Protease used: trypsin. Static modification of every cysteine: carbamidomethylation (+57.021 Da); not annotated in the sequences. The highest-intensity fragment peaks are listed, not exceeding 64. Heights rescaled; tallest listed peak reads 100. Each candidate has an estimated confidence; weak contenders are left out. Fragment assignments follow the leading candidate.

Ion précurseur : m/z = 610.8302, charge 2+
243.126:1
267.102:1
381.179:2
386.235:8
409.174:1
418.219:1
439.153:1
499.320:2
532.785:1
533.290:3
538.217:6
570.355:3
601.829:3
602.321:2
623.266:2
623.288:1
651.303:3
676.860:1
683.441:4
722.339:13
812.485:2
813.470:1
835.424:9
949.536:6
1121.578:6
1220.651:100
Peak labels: 386.235 (y4), 499.320 (y5), 570.355 (y6), 683.441 (y7), 812.485 (y8), 949.536 (y9), 532.785 (y10 2+), 1121.578 (y11), 409.174 (b4), 538.217 (b5), 651.303 (b6), 722.339 (b7), 835.424 (b8), 418.219 (b8 2+), 601.829 (parent-H2O 2+), 602.321 (parent-NH3 2+), 1220.651 (parent), 439.153 (internal-GDHE)
Possible identities:
1. VGDHELAIPAAK | very high, 99%
Precursor error: -8.4 ppm | Cleavages seen: 8 of 11